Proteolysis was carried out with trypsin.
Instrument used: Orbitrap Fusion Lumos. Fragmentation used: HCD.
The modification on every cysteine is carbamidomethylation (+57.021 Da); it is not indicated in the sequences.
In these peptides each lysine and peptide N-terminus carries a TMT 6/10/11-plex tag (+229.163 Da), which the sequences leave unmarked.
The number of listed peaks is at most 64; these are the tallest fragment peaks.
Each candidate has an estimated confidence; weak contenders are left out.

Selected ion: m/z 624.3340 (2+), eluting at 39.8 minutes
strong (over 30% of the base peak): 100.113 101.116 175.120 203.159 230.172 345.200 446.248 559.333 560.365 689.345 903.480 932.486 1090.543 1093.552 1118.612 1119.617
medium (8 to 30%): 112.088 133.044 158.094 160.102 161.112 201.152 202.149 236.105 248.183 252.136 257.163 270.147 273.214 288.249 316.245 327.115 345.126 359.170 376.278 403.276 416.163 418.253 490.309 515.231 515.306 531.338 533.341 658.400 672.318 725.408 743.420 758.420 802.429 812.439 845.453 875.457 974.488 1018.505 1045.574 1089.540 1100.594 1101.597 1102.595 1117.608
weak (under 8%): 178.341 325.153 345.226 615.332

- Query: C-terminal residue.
  That is arginine (R).

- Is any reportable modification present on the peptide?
  No modifications to list.

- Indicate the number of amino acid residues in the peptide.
  The peptide has 9 residues.

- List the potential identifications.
  DTLPSCAVR (confidence 99%)

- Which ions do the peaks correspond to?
  175.120 y1 | 559.333 b3 | 903.480 y8 | 689.345 y6 | 230.172 tag ion | 446.248 b2 | 345.200 b1 | 416.163 int PSCA | 531.338 a3 | 672.318 y6-NH3 | 158.094 y1-NH3 | 974.488 b7 | 743.420 b5 | 418.253 a2 | 133.044 Imm-C(cam) | 515.231 int PSCAV | 802.429 y7 | 725.408 b5-H2O | 345.126 int PSC | 327.115 int PSC-H2O | 257.163 y2-NH3 | 112.088 Imm-R-NH3 | 345.226 y3 | 615.332 parent-H2O(2+)

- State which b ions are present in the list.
  b1, b2, b3, b5 and b7.